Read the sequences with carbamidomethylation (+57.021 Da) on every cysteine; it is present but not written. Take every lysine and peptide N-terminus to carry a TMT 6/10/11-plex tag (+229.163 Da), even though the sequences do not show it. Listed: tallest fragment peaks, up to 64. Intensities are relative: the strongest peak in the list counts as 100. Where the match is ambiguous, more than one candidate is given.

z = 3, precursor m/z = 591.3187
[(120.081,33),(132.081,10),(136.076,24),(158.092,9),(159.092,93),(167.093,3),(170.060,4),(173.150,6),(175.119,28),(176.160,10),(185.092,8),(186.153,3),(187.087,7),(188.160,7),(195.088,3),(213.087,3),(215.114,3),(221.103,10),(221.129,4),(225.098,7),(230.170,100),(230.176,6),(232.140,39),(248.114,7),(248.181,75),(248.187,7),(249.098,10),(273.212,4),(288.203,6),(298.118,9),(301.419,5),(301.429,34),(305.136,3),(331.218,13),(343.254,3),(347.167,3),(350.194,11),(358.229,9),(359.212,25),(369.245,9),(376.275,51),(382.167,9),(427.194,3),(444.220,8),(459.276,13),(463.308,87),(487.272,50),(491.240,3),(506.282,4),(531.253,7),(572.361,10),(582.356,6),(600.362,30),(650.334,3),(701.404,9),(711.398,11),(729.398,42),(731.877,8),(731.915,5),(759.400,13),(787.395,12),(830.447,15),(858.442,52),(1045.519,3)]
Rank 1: EQLEEWQHSK
ID confidence: 0.99
Calculated monoisotopic mass: 1770.9306 Da; Matched intensity: 55%; Observed mass: 1770.934 Da; Stretches of unproven order: W6-H8
What each peak is:
y1 +K	376.28
y2 +S	463.31
b1 +E	359.21
b2 +Q	487.27
b3 +L	600.36
b4 +E	729.40
b5 +E	858.44
y3-H2O	582.36
a1	331.22
a2	459.28
a3	572.36
a4	701.40
a5	830.45
int HS	225.10
Imm-W	159.09
intact tag	230.17
Probable second peptide in the scan: EFSGHHGQINDMTFSPDGR (4+, m/z 591.03): y1 175.12, y2 232.14, y3 347.17, y4 444.22, b2 506.28, y5 531.25, b4 650.33, b5 787.40

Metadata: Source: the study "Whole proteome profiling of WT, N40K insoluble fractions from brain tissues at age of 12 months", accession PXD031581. This sample is of Mus musculus origin. Conditions of this sample: run type: fraction series; material: hippocampus; time: 12 months of age; extract: RIPA-insoluble fraction (8 M urea, 2% SDS); tmt mix: wild type and N40K transgenic; fraction: 33. Proteins were subjected to digestion with trypsin. For these measurements the instrument was Q Exactive HF and fragmentation was done by HCD.